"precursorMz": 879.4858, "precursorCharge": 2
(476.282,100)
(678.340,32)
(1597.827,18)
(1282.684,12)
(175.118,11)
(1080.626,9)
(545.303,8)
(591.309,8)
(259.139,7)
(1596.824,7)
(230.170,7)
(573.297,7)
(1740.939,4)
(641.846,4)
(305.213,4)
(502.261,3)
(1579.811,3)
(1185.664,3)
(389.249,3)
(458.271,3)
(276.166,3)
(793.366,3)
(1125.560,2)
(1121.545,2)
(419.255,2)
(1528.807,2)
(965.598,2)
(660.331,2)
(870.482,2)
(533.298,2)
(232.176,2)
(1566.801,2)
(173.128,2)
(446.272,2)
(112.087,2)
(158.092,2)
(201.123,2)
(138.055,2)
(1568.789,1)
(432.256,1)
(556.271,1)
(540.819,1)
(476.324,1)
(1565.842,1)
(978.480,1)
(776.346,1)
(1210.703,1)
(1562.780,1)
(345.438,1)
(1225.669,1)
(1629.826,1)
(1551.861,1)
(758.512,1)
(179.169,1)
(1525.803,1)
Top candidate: [+304.2071]-NNK[+304.2071]DSN[+0.9840]SLTR
Reliability: 0.99
Modified residues: a TMTpro tag on the N-terminus, a TMTpro tag on K3 and deamidation on N6
Chemical formula: C60[13C]14H126N18[15N]4O26
Share of listed intensity explained: 73%
Cleavages seen: 9 of 9
Source protein: Fibrinogen alpha chain (Fga, E9PV24)
Protein's organism: Mus musculus
Fragment annotation:
175.118 y1
276.166 y2
389.249 y3
476.282 y4
591.309 y5
678.340 y6
793.366 y7
1225.669 y8
419.255 b1
533.298 b2
965.598 b3
1080.626 b4
1282.684 b6
641.846 b6^2+
158.092 y1-NH3
259.139 y2-NH3
458.271 y4-H2O
573.297 y5-H2O
660.331 y6-H2O
776.346 y7-NH3
1565.842 b9-H2O
870.482 parent-H2O^2+
173.128 internal SL-CO
201.123 internal SL
112.087 Imm-R-NH3
305.213 intact tag

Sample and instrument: The specimen is from Mus musculus. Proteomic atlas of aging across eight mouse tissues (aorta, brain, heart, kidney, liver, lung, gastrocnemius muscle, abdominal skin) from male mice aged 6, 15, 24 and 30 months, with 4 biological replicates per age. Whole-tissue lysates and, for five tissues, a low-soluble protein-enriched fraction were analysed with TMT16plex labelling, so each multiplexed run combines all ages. Conditions of this sample: strain: C57BL/6J; genotype: wild type; mixed in run: ages 6, 15, 24 and 30 months. Protease: trypsin. MS used: Orbitrap Fusion Lumos.